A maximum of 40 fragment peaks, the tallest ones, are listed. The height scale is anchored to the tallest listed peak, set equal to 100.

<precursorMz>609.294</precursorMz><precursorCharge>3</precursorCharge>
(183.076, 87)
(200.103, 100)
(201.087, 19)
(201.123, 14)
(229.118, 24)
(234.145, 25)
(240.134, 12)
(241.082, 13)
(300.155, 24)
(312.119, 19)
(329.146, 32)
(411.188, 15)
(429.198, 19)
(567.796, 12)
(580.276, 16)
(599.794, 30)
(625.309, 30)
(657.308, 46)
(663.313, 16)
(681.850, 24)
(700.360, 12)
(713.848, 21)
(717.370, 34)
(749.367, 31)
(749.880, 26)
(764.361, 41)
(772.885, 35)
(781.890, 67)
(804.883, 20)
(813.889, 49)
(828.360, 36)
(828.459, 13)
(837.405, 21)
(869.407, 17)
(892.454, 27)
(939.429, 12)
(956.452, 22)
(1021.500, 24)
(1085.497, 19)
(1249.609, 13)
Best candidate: AQEALDLEKTM[+15.9949]AM[+15.9949]QSK (0.99)
PTMs: oxidation on M11 and oxidation on M13; Elemental formula: C74H128N20O29S2; Monoisotopic mass: 1824.8598 Da; Explained intensity: 87%; Source protein: Signal recognition particle protein (ffh, Q8KD87); Location: 306-321; Species: Chlorobaculum tepidum; Precursor neutral mass: 1824.860 Da
Interpreted peaks:
y2: 234.145
y5: 580.276
y7: 828.360
y8: 956.452
y9: 1085.497
y10^2+: 599.794
y11^2+: 657.308
y12^2+: 713.848
y13^2+: 749.367
y14^2+: 813.889
b2: 200.103
b3: 329.146
y6-CH4SO: 663.313
y7-CH4SO: 764.361
y8-CH4SO: 892.454
y8-NH3: 939.429
y9-CH4SO: 1021.500
y10-CH4SO^2+: 567.796
y11-CH4SO: 1249.609
y11-CH4SO^2+: 625.309
y12-CH4SO^2+: 681.850
y13-CH4SO^2+: 717.370
y14-CH4SO^2+: 781.890
y14-H2O^2+: 804.883
y15-NH3^2+: 869.407
b2-NH3: 183.076
b3-NH3: 312.119
EA internal: 201.087
LD-CO internal: 201.123
LD internal: 229.118
ALD internal: 300.155
EALD internal: 429.198

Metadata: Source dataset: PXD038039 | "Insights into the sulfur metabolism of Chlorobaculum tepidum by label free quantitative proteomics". The sample is from Chlorobaculum tepidum TLS. The proteins were cleaved with trypsin. Precursors were fragmented using HCD.